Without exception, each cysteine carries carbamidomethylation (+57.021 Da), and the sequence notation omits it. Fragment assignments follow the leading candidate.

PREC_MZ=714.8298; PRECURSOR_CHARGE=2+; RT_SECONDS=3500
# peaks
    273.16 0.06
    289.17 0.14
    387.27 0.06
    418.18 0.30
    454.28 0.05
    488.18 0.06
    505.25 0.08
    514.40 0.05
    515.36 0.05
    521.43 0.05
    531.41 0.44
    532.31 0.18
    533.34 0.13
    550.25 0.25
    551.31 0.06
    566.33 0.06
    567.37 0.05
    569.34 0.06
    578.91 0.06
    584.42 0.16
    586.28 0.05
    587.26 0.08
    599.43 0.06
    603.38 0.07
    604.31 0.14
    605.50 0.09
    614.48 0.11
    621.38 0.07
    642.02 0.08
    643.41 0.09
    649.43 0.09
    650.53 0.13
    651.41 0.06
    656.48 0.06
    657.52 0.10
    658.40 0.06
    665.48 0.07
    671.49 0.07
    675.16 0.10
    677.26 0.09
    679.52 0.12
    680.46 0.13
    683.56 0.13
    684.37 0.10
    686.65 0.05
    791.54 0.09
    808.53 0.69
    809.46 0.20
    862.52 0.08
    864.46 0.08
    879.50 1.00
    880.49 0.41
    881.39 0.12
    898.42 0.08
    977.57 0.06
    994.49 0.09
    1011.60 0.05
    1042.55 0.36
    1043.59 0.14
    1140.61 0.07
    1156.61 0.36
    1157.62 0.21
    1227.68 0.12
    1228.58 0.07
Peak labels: 879.50: y7, 808.53: y6, 531.41: y4, 880.49: y7 M+1, 1156.61: y9, 1042.55: y8, 418.18: y3, 550.25: b5, 1157.62: y9 M+1, 809.46: y6 M+1, 1043.59: y8 M+1, 604.31: b6-NH3, 289.17: y2, 1227.68: y10, 614.48: y10²⁺, 994.49: b9-NH3, 862.52: y7-NH3, 898.42: b8, 1140.61: b10, 1228.58: y10 M+1, 621.38: b6, 603.38: b6-H2O, 273.16: b3, 387.27: b4, 551.31: b5 M+1, 578.91: y9²⁺, 514.40: y4-NH3, 1011.60: b9
Possible identities:
- NSANYANYLENR (0.99)
PTMs: none; Elemental formula: C60H89N19O22; Calculated mass: 1427.6430 Da; Mass error: +1.5 ppm; Intensity explained: 65%; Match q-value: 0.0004; Measured neutral mass: 1427.645 Da; Stretches of unproven order: N1-S2, N7-Y8, N11-R12

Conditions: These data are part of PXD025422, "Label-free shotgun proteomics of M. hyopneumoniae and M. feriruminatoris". The study's record names Mesomycoplasma hyopneumoniae 232 and Mycoplasma feriruminatoris. Experimental condition: strain: 232; material: cells; medium: Hayflick medium without glucose with 0.5% sodium pyruvate; time: 48 h growth. The proteins underwent trypsin digestion. For these measurements the instrument was LTQ Orbitrap Velos and fragmentation was done by CID. Fragments were measured at unit resolution, so match them within 0.5 m/z.